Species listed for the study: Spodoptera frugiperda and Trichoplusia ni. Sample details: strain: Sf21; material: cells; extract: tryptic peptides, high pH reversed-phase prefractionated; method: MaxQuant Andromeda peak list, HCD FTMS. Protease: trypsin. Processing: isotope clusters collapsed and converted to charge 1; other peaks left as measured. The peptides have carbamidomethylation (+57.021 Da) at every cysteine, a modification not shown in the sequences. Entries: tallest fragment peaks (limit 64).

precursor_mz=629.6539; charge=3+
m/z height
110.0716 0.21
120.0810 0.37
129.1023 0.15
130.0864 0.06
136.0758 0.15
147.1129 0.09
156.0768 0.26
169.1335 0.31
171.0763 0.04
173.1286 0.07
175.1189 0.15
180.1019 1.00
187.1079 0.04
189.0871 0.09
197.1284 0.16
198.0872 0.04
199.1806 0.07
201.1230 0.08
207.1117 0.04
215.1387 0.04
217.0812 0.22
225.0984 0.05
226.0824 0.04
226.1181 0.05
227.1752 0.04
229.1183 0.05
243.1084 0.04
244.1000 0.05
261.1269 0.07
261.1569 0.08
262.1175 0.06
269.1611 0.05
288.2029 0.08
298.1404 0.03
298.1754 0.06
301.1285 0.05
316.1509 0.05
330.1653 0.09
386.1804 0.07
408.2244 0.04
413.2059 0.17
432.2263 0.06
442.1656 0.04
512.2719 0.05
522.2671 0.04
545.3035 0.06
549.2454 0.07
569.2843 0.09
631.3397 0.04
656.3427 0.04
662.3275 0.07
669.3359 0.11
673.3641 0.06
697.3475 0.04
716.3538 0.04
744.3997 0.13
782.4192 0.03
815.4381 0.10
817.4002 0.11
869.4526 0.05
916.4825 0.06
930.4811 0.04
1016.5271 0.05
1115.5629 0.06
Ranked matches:
1. IM(ox)PVTDVNAITFHYLH - 0.99
Molecular formula: C87H131N21O24S | Theoretical neutral mass: 1885.9397 Da | Intensity explained: 34% | Stretches of unproven order: I1-M2, P3-V7, N8-A9
Assignments: 156.0768 -> y1 | 269.1611 -> y2 | 432.2263 -> y3 | 569.2843 -> y4 | 716.3538 -> y5 | 817.4002 -> y6 | 930.4811 -> y7 | 1115.5629 -> y9 | 261.1269 -> b2 | 197.1284 -> b2-CH4SO | 298.1404 -> internal-VTD-H2O | 298.1754 -> internal-PVT | 316.1509 -> internal-VTD | 386.1804 -> internal-TFH | 413.2059 -> internal-PVTD | 512.2719 -> internal-PVTDV | 549.2454 -> internal-TFHY | 110.0716 -> Imm-H | 120.0810 -> Imm-F | 136.0758 -> Imm-Y